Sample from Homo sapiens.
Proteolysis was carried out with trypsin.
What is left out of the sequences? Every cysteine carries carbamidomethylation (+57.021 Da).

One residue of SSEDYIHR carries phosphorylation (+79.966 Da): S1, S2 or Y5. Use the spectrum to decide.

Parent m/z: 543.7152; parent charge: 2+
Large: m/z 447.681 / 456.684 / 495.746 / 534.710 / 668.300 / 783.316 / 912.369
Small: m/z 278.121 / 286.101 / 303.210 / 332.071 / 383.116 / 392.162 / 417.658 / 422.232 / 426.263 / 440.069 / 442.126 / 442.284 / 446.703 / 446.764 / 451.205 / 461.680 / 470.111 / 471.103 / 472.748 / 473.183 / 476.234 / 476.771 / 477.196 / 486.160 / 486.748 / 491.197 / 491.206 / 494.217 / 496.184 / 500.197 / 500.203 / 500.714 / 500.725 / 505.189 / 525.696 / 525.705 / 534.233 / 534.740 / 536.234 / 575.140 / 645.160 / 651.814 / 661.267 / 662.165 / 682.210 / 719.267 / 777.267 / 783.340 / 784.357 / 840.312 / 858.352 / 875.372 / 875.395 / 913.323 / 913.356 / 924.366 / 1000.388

Modified at Y5: SSEDY(+79.97)IHR. For y4 at 668.300, y5 at 783.316 and y6 at 912.369, Y5 gives a match and placement on S2 gives none. Take y4 at 668.300, y5 at 783.316 and y6 at 912.369: this evidence fits Y5 and not S1.

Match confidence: 0.99
Assignments: 668.300: y4 | 783.316: y5 | 392.162: y5(2+) | 912.369: y6 | 456.684: y6(2+) | 500.203: y7(2+) | 662.165: b5 | 447.681: y6-H2O(2+) | 491.197: y7-H2O(2+) | 286.101: b3-H2O | 534.710: parent-H2O(2+) | 575.140: internal SEDY(+79.97)